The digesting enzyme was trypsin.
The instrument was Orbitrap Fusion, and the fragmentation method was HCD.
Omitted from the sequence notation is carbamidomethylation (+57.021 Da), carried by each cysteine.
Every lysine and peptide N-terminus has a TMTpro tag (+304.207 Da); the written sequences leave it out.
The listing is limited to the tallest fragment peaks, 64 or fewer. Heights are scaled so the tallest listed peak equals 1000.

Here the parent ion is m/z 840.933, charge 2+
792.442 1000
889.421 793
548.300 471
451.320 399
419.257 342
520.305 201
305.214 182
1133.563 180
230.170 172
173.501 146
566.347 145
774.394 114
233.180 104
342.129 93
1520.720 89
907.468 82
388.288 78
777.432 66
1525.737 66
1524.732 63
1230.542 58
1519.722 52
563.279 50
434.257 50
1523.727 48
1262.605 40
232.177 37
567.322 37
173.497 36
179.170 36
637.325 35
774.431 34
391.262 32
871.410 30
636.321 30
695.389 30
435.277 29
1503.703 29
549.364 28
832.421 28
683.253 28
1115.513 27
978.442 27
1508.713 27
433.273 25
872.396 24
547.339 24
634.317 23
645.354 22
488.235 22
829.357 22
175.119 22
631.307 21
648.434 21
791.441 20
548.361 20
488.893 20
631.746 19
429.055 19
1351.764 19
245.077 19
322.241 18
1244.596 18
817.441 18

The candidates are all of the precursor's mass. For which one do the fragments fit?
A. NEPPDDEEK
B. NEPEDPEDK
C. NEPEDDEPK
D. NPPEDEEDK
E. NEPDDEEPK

Answer: B (NEPEDPEDK). The number of matched b and y ions is 7 for A, 14 for B, 11 for C, 7 for D and 7 for E.

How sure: 99%
Explained peaks: 245.08 is int. ED | 305.21 is cleaved tag | 342.13 is int. PED | 391.26 is a1 | 419.26 is b1 | 451.32 is y1 | 520.31 is a2 | 548.30 is b2 | 566.35 is y2 | 645.35 is b3 | 683.25 is int. PEDPED | 695.39 is y3 | 774.39 is b4 | 774.43 is y4-H2O | 792.44 is y4 | 832.42 is p-NH3++ | 871.41 is b5-H2O | 872.40 is b5-NH3 | 889.42 is b5 | 907.47 is y5 | 1115.51 is b7 | 1133.56 is y7 | 1230.54 is b8 | 1244.60 is y8-H2O | 1262.61 is y8